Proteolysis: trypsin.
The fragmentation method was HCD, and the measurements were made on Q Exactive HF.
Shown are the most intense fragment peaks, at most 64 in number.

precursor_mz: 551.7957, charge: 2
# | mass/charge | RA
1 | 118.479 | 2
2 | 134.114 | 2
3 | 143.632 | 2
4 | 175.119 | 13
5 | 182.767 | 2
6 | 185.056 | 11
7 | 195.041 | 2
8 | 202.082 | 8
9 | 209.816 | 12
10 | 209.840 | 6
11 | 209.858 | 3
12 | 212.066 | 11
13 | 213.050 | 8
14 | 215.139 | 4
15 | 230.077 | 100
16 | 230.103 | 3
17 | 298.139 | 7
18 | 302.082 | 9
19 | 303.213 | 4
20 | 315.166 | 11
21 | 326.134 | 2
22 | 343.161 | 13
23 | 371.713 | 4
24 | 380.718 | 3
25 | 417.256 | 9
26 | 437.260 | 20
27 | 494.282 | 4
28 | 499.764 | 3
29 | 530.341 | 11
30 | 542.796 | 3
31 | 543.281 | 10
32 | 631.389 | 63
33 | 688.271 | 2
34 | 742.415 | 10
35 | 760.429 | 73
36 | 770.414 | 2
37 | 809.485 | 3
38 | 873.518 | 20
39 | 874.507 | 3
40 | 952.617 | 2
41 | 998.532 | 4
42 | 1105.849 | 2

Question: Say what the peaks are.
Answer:
  175.119 y1+ +R
  303.213 y2+ +K
  417.256 y3+ +N
  530.341 y4+ +L
  631.389 y5+ +T
  760.429 y6+ +E
  380.718 y6++
  873.518 y7+ +I
  437.260 y7++
  494.282 y8++ +N
  230.077 b2+ +DN
  343.161 b3+ +I
  742.415 y6-H2O+
  371.713 y6-H2O++
  212.066 b2-H2O+
  213.050 b2-NH3+
  326.134 b3-NH3+
  202.082 a2+
  315.166 a3+
  542.796 parent-H2O++
  543.281 parent-NH3++
  215.139 internal TL

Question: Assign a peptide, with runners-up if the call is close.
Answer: DNIETLNKR
Assignment confidence: 0.99

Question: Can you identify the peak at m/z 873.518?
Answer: The m/z 873.518 peak is y7+, meaning the last 7 residues (IETLNKR), charge 1+.

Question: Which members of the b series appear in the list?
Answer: b2 and b3.

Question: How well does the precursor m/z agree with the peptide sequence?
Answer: The theoretical value, m/z 551.7962, yields a relative error of -0.9 ppm.

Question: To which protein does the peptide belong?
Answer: Nucleotide pyrophosphohydrolase (BSQ49_07820, A0A3S6QQY2, Liquorilactobacillus hordei), residues 82 to 90.